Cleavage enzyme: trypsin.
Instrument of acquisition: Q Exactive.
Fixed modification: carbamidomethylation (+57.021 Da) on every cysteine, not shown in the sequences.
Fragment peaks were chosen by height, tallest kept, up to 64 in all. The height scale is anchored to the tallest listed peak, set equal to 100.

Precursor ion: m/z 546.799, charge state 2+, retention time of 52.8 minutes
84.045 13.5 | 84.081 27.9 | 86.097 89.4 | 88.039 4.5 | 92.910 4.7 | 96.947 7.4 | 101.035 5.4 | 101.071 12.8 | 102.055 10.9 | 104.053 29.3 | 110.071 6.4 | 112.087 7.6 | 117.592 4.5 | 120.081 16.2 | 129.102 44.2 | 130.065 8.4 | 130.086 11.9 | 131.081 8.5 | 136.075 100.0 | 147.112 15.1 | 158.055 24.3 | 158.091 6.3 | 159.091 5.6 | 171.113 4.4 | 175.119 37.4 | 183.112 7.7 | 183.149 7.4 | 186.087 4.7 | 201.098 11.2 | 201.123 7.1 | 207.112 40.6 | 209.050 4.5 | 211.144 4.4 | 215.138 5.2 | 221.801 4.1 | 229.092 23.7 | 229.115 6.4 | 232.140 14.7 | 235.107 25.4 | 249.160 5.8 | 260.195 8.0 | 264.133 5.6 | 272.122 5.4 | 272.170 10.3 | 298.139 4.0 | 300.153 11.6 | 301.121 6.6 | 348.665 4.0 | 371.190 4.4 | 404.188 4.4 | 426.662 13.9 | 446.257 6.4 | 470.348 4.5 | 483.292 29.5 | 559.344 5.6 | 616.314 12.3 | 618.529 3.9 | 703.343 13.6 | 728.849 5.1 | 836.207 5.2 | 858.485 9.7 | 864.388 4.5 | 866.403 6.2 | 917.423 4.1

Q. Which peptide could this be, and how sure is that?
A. YAAEVLGELK
Chance of being right: 99%

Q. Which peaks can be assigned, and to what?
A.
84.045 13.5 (imm E-H2O) | 84.081 27.9 (imm K-NH3) | 86.097 89.4 (imm L/I) | 88.039 4.5 (?) | 92.910 4.7 (?) | 96.947 7.4 (?) | 101.035 5.4 (?) | 101.071 12.8 (?) | 102.055 10.9 (imm E) | 104.053 29.3 (?) | 110.071 6.4 (?) | 112.087 7.6 (?) | 117.592 4.5 (?) | 120.081 16.2 (?) | 129.102 44.2 (y1-H2O) | 130.065 8.4 (?) | 130.086 11.9 (y1-NH3) | 131.081 8.5 (?) | 136.075 100.0 (imm Y) | 147.112 15.1 (y1) | 158.055 24.3 (?) | 158.091 6.3 (?) | 159.091 5.6 (?) | 171.113 4.4 (?) | 175.119 37.4 (?) | 183.112 7.7 (?) | 183.149 7.4 (?) | 186.087 4.7 (?) | 201.098 11.2 (?) | 201.123 7.1 (?) | 207.112 40.6 (a2) | 209.050 4.5 (?) | 211.144 4.4 (?) | 215.138 5.2 (?) | 221.801 4.1 (?) | 229.092 23.7 (?) | 229.115 6.4 (?) | 232.140 14.7 (?) | 235.107 25.4 (b2) | 249.160 5.8 (?) | 260.195 8.0 (y2) | 264.133 5.6 (?) | 272.122 5.4 (internal-AAE) | 272.170 10.3 (?) | 298.139 4.0 (?) | 300.153 11.6 (internal-AEV) | 301.121 6.6 (?) | 348.665 4.0 (?) | 371.190 4.4 (internal-AAEV) | 404.188 4.4 (?) | 426.662 13.9 (?) | 446.257 6.4 (y4) | 470.348 4.5 (?) | 483.292 29.5 (?) | 559.344 5.6 (y5) | 616.314 12.3 (?) | 618.529 3.9 (?) | 703.343 13.6 (?) | 728.849 5.1 (?) | 836.207 5.2 (?) | 858.485 9.7 (y8) | 864.388 4.5 (?) | 866.403 6.2 (?) | 917.423 4.1 (?)

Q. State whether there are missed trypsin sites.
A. None were missed.

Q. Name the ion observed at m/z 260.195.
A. m/z 260.195 is identified as y2, representing the last 2 residues (LK), charge 1+.

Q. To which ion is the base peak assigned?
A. The signal at m/z 136.075 is annotated imm Y: the immonium ion of tyrosine.

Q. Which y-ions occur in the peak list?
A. y1, y2, y4, y5 and y8.